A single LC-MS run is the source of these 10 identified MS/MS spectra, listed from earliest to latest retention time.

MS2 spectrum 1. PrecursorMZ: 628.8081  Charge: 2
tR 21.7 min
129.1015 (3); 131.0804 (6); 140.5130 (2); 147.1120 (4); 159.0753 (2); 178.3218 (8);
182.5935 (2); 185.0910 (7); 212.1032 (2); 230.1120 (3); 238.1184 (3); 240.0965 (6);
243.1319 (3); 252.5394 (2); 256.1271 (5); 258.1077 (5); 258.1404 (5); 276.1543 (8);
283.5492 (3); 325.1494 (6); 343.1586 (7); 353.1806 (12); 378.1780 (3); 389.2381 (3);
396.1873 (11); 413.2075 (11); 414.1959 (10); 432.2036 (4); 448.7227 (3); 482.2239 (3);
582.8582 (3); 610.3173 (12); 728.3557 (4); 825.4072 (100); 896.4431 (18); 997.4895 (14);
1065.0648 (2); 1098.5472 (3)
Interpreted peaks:
131.0804: a(2)
159.0753: b(2)
185.0910: internal PS
238.1184: internal APS-H2O
256.1271: internal APS
343.1586: b(4)-H2O
413.2075: y(7)²⁺
414.1959: b(5)-H2O
432.2036: b(5)
448.7227: y(8)²⁺
728.3557: y(6)
825.4072: y(7)
896.4431: y(8)
997.4895: y(9)
1098.5472: y(10)
Peptide matches:
* SATTAPSTTTYR - 90%
Elemental formula: C52H85N15O21

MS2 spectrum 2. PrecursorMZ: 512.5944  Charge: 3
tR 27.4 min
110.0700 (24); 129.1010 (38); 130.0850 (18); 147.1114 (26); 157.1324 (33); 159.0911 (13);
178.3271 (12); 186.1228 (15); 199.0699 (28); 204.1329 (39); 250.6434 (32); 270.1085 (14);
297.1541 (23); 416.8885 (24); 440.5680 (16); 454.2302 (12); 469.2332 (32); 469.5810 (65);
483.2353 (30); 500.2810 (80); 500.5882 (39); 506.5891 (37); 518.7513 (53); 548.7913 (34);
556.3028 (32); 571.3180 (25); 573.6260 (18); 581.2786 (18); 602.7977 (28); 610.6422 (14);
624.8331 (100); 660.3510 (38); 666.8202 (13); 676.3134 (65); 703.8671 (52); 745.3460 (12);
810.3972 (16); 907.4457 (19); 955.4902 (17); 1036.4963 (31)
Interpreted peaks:
110.0700: H immonium
129.1010: y(1)-H2O
130.0850: y(1)-NH3
147.1114: y(1)
159.0911: W immonium
186.1228: y(2)-H2O
199.0699: b(2)-H2O
204.1329: y(2)
250.6434: y(5)²⁺
270.1085: b(3)-H2O
297.1541: internal PAQ
416.8885: y(11)³⁺
440.5680: y(12)³⁺
469.5810: y(13)³⁺
483.2353: b(8)²⁺
500.2810: y(5)
506.5891: precursor-H2O³⁺
518.7513: b(9)²⁺
556.3028: y(10)²⁺
571.3180: y(6)
581.2786: b(5)
602.7977: b(11)²⁺
624.8331: y(11)²⁺
660.3510: y(12)²⁺
666.8202: b(12)²⁺
703.8671: y(13)²⁺
955.4902: y(9)
1036.4963: b(9)
Peptide matches:
* (ac)-SSAHRPTWAPAQGK - 99%
Elemental formula: C67H102N22O20

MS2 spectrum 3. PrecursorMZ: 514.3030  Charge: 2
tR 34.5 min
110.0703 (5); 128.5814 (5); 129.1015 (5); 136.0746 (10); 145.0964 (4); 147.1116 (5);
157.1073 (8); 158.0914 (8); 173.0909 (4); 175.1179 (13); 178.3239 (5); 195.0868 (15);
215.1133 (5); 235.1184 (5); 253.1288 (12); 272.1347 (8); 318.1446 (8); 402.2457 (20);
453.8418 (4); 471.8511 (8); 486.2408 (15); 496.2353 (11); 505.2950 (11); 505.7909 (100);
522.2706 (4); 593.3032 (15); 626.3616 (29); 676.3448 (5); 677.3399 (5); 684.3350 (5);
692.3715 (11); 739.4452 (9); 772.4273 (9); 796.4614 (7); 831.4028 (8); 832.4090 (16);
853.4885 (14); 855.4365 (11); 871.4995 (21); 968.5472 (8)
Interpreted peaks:
157.1073: y(1)-H2O
158.0914: y(1)-NH3
175.1179: y(1)
215.1133: y(2)-NH3
272.1347: y(3)-NH3
402.2457: y(4)
505.2950: precursor-H2O²⁺
505.7909: precursor-NH3²⁺
626.3616: b(5)
739.4452: b(6)
772.4273: y(7)
796.4614: b(7)
853.4885: b(8)
871.4995: y(8)
Peptide matches:
* RVQLELGGR - 99%
Elemental formula: C43H78N16O13

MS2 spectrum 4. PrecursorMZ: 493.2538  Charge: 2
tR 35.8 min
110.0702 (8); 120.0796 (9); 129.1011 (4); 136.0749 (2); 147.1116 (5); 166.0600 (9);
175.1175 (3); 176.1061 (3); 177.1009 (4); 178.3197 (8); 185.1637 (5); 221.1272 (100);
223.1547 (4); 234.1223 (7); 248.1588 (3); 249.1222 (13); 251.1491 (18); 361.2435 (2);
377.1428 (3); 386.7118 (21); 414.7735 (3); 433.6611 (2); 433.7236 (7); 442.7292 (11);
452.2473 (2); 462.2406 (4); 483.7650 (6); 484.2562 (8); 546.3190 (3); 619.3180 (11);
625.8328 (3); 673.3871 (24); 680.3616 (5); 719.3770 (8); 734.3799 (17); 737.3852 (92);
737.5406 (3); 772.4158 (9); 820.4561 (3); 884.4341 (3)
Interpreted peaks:
120.0796: F immonium
129.1011: y(1)-H2O
147.1116: y(1)
221.1272: a(2)
248.1588: y(2)
249.1222: b(2)
361.2435: y(3)
433.7236: y(8)-H2O²⁺
442.7292: y(8)²⁺
673.3871: y(7)-CH4SO
680.3616: y(6)
719.3770: y(7)-H2O
737.3852: y(7)
820.4561: y(8)-CH4SO
Peptide matches:
* TFGTM(ox)ALTK - 99%
Elemental formula: C43H72N10O14S

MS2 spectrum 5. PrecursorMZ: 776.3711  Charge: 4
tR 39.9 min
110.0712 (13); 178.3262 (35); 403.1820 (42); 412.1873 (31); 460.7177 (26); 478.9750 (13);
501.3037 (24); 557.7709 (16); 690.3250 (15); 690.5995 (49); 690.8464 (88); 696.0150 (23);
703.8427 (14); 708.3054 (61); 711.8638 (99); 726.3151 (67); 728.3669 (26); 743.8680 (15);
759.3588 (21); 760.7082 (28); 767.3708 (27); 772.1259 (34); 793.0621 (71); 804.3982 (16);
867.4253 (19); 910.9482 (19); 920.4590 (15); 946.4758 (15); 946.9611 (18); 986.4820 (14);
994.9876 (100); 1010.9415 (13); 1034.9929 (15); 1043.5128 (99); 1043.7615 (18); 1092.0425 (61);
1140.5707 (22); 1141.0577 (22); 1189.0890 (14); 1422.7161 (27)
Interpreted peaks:
110.0712: H immonium
690.5995: y(27)⁴⁺
690.8464: y(27)⁴⁺ M+1
696.0150: y(20)³⁺
708.3054: b(7)-H2O
711.8638: y(13)²⁺
726.3151: b(7)
728.3669: y(21)³⁺
760.7082: y(22)³⁺
772.1259: precursor-NH3⁴⁺
793.0621: y(23)³⁺
804.3982: y(7)
867.4253: y(16)²⁺
910.9482: y(17)²⁺
920.4590: y(27)³⁺
946.4758: y(18)²⁺
986.4820: y(19)-NH3²⁺
994.9876: y(19)²⁺
1034.9929: y(20)-NH3²⁺
1043.5128: y(20)²⁺
1092.0425: y(21)²⁺
1140.5707: y(22)²⁺
1141.0577: b(23)-H2O²⁺
1189.0890: y(23)²⁺
1422.7161: y(13)
Peptide matches:
* MPDPPTSPPPPPASSSHPPISSHNNSTVNR - 90%
Elemental formula: C132H204N40O45S

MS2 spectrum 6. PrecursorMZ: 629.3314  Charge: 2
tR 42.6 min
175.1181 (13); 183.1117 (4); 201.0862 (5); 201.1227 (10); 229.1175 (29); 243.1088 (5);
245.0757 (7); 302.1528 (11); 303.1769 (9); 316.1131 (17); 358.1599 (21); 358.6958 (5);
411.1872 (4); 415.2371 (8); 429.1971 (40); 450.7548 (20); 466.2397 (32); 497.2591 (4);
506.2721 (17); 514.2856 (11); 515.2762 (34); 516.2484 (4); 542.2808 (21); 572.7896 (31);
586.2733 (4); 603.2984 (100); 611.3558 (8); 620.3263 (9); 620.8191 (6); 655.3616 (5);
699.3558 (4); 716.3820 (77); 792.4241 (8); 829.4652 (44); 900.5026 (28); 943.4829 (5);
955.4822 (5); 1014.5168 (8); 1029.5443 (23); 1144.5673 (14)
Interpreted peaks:
175.1181: y(1)
201.0862: internal EA
201.1227: a(2)
229.1175: b(2)
245.0757: internal DE
303.1769: y(2)
316.1131: internal DEA
358.1599: b(3)
358.6958: y(5)²⁺
411.1872: b(4)-H2O
415.2371: y(6)²⁺
429.1971: b(4)
450.7548: y(7)²⁺
466.2397: y(3)
506.2721: y(8)-H2O²⁺
514.2856: a(5)
515.2762: y(8)²⁺
542.2808: b(5)
572.7896: y(9)²⁺
586.2733: y(4)-NH3
603.2984: y(4)
620.3263: precursor-H2O²⁺
620.8191: precursor-NH3²⁺
655.3616: b(6)
699.3558: y(5)-NH3
716.3820: y(5)
792.4241: b(7)
829.4652: y(6)
900.5026: y(7)
955.4822: b(8)
1029.5443: y(8)
1144.5673: y(9)
Peptide matches:
* LDEALIHYQR - 99%
Elemental formula: C56H88N16O17

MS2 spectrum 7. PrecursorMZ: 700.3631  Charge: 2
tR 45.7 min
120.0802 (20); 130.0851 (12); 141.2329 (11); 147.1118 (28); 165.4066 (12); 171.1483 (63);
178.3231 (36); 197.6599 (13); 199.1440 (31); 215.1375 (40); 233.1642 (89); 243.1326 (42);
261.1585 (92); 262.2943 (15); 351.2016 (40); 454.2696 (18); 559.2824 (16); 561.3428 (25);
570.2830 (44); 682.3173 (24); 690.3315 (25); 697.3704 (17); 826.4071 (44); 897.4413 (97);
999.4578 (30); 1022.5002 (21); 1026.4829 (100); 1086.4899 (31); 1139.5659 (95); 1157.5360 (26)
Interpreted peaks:
120.0802: F immonium
130.0851: y(1)-NH3
147.1118: y(1)
215.1375: internal LE-CO
233.1642: a(2)
243.1326: internal LE
261.1585: b(2)
454.2696: y(4)
570.2830: y(10)²⁺
697.3704: y(6)
826.4071: y(7)
897.4413: y(8)
1026.4829: y(9)
1139.5659: y(10)
Peptide matches:
* LFLEAEDQAHVK - 99%
Elemental formula: C63H98N16O20

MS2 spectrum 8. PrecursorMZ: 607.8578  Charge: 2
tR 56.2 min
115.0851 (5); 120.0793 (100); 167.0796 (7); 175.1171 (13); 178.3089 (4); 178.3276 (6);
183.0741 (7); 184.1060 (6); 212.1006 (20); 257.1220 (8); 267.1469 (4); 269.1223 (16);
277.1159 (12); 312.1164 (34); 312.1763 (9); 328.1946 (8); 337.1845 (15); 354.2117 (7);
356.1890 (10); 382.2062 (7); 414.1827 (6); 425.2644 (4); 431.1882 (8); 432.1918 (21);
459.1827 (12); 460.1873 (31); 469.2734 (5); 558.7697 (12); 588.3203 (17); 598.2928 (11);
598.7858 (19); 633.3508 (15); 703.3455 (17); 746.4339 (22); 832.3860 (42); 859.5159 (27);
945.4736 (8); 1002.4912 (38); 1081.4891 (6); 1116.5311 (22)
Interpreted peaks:
115.0851: a(2)
257.1220: b(3)
328.1946: a(4)
356.1890: b(4)
469.2734: b(5)
633.3508: y(7)
746.4339: y(8)
859.5159: y(9)
Peptide matches:
* AANVLLSATGAVK - 90%
Elemental formula: C53H95N15O17

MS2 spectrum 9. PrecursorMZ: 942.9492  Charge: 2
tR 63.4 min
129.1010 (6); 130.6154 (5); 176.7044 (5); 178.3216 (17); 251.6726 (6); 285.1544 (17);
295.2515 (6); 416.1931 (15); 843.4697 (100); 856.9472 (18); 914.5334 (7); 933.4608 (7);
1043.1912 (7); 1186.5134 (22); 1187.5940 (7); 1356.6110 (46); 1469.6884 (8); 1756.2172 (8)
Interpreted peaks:
129.1010: a(2)
285.1544: b(3)
416.1931: b(4)
1186.5134: y(10)
1356.6110: y(12)
1469.6884: y(13)
Peptide matches:
* GVQMIGLSC(nem)NELGSHSK - 90%
Elemental formula: C78H129N23O27S2

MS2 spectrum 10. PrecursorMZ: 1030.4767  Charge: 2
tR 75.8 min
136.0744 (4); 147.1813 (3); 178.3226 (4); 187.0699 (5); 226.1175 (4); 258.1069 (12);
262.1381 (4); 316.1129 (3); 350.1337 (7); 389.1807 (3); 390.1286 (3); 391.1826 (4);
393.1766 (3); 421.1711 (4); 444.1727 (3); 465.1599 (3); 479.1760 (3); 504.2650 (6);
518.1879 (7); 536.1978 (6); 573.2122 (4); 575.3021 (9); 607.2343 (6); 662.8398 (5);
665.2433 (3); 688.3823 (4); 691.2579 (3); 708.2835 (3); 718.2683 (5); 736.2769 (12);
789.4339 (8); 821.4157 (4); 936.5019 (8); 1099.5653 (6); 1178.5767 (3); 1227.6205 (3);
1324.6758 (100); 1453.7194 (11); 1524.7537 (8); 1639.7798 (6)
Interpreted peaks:
136.0744: Y immonium
187.0699: internal GE
226.1175: internal PQ
258.1069: b(3)
262.1381: y(2)
316.1129: internal DAE
350.1337: internal GEY
389.1807: internal PQY
391.1826: y(3)
393.1766: a(4)
421.1711: b(4)
465.1599: internal GEYD
479.1760: internal EYDA
504.2650: y(4)
518.1879: b(5)-H2O
536.1978: b(5)
575.3021: y(5)
607.2343: b(6)
662.8398: y(11)²⁺
688.3823: y(6)
708.2835: a(7)
718.2683: b(7)-H2O
736.2769: b(7)
789.4339: y(7)
936.5019: y(8)
1099.5653: y(9)
1227.6205: y(10)
1324.6758: y(11)
1453.7194: y(12)
1524.7537: y(13)
1639.7798: y(14)
Peptide matches:
* AGEYDAEPQYFTLALEDK - 99%
Elemental formula: C93H134N20O33

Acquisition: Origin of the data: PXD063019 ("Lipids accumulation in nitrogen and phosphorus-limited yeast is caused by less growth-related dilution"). The study covers Yarrowia lipolytica and Rhodotorula toruloides. Sample details: strain: IFO0880; material: cells; method: label-free data-dependent acquisition, Orbitrap Fusion Lumos. Protein cleavage by trypsin. Fragmentation technique: HCD.